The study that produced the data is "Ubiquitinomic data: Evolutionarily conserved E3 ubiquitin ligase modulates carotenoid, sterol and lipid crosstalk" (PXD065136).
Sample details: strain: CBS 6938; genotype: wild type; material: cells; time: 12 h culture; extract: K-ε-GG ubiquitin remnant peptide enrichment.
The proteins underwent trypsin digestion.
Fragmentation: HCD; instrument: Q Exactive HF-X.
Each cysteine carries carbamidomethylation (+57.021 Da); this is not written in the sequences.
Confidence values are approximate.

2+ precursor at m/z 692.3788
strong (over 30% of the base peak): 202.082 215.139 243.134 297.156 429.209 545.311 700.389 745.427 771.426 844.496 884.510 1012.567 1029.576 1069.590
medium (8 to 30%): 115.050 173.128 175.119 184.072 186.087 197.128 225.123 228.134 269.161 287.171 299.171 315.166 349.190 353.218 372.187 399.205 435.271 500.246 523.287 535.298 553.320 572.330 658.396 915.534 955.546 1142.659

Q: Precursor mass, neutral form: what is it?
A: 1382.743 Da, i.e. (m/z − 1.00728) × 2.

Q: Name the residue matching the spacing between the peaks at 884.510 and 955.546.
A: That is a gap of 71.036, so it matches alanine (A) (residue mass 71.037).

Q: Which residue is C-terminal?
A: Arginine, i.e. R.

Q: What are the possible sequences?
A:
  [Carbamyl]-ASIGGAIAGAHFIR: 0.85
  something else: 0.15

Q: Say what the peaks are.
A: b(1) 115.050, y(1) 175.119, b(2)-18 184.072, internal GGA 186.087, b(2) 202.082, internal IGG 228.134, a(3) 287.171, b(3)-18 297.156, internal IGGA 299.171, b(3) 315.166, b(4) 372.187, b(5) 429.209, y(3) 435.271, b(6) 500.246, y(11)^2 535.298, y(4) 572.330, y(6) 700.389, y(7) 771.426, y(8) 884.510, y(9) 955.546, y(10) 1012.567, y(11) 1069.590

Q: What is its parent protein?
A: Fructose-bisphosphate aldolase (A0A0F7SJ72), residues 82 to 95 (not unique: other genes encoding it, 2).

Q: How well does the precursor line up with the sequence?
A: Theoretical m/z 692.3782; mass error +0.8 ppm.

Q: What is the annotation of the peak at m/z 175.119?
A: The signal at m/z 175.119 corresponds to y(1), namely the last residue (R), charge 1+.

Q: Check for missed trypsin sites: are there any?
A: No.